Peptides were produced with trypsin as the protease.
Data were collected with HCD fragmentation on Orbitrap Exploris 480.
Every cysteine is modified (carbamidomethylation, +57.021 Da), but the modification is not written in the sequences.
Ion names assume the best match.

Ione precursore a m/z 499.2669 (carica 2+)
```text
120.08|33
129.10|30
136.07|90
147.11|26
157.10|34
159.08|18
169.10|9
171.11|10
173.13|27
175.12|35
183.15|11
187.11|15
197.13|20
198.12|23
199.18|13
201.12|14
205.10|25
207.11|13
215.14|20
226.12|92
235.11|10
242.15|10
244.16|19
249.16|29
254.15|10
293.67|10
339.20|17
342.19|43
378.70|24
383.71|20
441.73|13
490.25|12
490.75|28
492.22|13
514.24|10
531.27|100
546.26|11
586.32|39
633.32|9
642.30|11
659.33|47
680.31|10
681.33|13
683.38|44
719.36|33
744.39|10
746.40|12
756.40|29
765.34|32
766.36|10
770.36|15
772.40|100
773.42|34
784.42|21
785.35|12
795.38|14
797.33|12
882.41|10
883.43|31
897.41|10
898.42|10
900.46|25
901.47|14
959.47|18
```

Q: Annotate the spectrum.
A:
- y1, 175.12
- y5, 531.27
- y6, 659.33
- y7, 772.40
- y8, 900.46
- b2, 226.12
- b3, 339.20
- y5-NH3, 514.24
- y6-NH3, 642.30
- y8-NH3, 883.43
- a2, 198.12
- precursor-H2O++, 490.25
- precursor-NH3++, 490.75

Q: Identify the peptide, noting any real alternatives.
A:
#1 PQLQPGMAR 99%